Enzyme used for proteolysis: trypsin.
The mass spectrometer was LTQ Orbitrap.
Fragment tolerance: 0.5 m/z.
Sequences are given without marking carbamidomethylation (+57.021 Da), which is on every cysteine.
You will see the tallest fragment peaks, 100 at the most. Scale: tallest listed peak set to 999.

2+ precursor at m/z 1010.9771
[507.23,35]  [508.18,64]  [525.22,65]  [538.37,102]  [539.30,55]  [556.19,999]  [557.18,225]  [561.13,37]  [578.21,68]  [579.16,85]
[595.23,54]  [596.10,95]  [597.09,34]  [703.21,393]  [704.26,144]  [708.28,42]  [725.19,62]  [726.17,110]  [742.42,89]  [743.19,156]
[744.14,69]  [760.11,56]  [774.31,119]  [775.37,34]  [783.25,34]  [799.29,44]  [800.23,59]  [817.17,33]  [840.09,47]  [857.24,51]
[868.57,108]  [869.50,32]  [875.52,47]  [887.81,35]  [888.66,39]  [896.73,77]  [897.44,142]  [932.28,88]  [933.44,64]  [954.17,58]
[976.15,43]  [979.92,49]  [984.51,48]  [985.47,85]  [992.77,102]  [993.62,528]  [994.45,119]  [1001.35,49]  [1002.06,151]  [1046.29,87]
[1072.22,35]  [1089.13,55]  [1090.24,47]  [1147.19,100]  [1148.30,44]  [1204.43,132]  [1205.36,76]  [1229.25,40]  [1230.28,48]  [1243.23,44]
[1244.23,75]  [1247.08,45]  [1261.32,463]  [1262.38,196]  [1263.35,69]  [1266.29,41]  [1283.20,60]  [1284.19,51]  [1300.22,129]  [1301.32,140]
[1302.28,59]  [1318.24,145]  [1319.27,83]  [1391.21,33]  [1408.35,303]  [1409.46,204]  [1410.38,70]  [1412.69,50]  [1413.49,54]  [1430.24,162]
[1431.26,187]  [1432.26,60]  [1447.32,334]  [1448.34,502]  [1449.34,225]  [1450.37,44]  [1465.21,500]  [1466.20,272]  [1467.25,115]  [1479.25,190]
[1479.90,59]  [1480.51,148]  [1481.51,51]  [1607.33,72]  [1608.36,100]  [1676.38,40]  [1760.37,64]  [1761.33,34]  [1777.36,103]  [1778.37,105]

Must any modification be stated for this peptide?
The answer is no.

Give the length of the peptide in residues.
Residue count: 22.

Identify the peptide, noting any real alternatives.
* NNGGAGAAFGGTNGTAFPNTPK, near certain

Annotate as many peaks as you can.
y5 = 556.19, b17-NH3 = 1448.34, b17 = 1465.21, y13 = 1261.32, y6 = 703.21, b17-H2O = 1447.32, y14 = 1408.35, b17 13C = 1466.20, b17-NH3 13C = 1449.34, y5 13C = 557.18, y14 13C = 1409.46, y13 13C = 1262.38, y15 = 1479.25, b9-NH3 = 743.19, b16 = 1318.24, y6 13C = 704.26, b16-NH3 = 1301.32, y12 = 1204.43, b16-H2O = 1300.22, y7 = 774.31, b20 13C = 1778.37, b20 = 1777.36, y11 = 1147.19, b8-NH3 = 596.10, y9 = 932.28, y10 = 1046.29, b16 13C = 1319.27, y20++ = 896.73, y12 13C = 1205.36, y13-NH3 = 1244.23, b9-NH3 13C = 744.14, y9 13C = 933.44, b20-NH3 = 1760.37, b16-NH3 13C = 1302.28, b10-NH3 = 800.23, b9 = 760.11, b13 = 1089.13, b15-NH3 = 1230.28, b13 13C = 1090.24, y11 13C = 1148.30, y13-H2O = 1243.23, b19 = 1676.38, b15-H2O = 1229.25, b13-NH3 = 1072.22, b20-NH3 13C = 1761.33, b8-NH3 13C = 597.09, y7 13C = 775.37, b10 = 817.17

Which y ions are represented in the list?
y5, y6, y7, y9, y10, y11, y12, y13, y14, y15 and y20.